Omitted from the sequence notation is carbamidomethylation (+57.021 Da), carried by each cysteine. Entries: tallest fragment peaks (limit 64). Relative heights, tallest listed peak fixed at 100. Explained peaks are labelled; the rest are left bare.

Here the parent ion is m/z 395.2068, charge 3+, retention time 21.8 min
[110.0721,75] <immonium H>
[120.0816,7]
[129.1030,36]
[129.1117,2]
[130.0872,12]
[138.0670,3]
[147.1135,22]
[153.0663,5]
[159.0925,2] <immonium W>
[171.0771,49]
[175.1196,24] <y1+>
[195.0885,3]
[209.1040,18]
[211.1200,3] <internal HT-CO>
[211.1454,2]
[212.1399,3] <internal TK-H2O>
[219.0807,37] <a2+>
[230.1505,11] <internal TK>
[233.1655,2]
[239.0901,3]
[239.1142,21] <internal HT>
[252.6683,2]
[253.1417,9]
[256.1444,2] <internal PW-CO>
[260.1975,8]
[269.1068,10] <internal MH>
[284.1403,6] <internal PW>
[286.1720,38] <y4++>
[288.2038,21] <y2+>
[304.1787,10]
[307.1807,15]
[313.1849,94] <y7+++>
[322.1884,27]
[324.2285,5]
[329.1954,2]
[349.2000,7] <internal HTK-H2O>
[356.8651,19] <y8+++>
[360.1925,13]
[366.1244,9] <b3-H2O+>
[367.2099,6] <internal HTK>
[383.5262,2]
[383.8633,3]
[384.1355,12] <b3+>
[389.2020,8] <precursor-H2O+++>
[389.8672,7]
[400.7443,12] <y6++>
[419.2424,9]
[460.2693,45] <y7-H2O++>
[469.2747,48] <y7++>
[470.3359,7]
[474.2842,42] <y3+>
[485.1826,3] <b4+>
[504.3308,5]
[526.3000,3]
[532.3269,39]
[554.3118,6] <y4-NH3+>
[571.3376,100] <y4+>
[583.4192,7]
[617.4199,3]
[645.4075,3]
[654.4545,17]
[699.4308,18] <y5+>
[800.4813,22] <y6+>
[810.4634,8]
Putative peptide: DMHTKPWIR
Posterior probability: 99%
Other contenders: none close
Mods: none
Formula: C53H82N16O13S
Precursor mass error: +1.5 ppm
Explained intensity: 65%
Backbone bonds with an ion: 8 of 8
Protein match: S-methylmethionine--homocysteine S-methyltransferase BHMT2 (BHMT2, Q9H2M3)
Protein positions: 327-335

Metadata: In terms of species, the sample is from Homo sapiens. Fragmentation mode: HCD.